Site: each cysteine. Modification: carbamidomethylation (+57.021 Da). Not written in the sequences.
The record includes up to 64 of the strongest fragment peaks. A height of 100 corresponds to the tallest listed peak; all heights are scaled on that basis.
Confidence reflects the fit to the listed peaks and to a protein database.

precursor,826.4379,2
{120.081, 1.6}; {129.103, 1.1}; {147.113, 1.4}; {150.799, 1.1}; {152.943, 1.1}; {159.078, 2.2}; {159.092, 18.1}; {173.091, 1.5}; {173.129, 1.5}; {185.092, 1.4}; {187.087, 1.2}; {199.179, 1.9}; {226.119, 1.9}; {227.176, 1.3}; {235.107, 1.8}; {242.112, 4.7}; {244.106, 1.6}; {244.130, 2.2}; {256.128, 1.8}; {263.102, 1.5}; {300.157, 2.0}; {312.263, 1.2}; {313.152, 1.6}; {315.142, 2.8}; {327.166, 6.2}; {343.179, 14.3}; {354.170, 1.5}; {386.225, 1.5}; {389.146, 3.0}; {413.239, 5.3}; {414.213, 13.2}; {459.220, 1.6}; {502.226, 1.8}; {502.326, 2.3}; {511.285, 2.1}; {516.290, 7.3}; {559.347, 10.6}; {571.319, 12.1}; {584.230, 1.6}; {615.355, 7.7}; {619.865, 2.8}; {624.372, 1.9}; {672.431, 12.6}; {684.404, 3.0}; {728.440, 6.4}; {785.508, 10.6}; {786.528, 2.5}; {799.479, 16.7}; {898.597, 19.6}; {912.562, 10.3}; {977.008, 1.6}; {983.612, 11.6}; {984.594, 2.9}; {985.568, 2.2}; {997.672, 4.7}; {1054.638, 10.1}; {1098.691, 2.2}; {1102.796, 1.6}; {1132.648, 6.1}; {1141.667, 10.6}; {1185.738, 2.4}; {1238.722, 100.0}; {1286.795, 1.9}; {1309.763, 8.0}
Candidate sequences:
1. DFGSIFSTLLPGAQAK (90%)
Intensity explained: 7%
Cleavages seen: 5 of 15
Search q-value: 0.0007
Source protein: Structural maintenance of chromosomes protein (LOC113492451, A0A7E5VBM4)
Location: 1037-1052
Identified fragments:
120.081: Imm-F
129.103: y1-H2O
147.113: y1
235.107: a2
263.102: b2
389.146: b4-H2O
502.226: b5-H2O
571.319: y6
684.404: y7
985.568: y10

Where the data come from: Species in the dataset: Spodoptera frugiperda and Trichoplusia ni. The proteins had been digested by trypsin. Note that fragments of known charge are reported as if singly charged.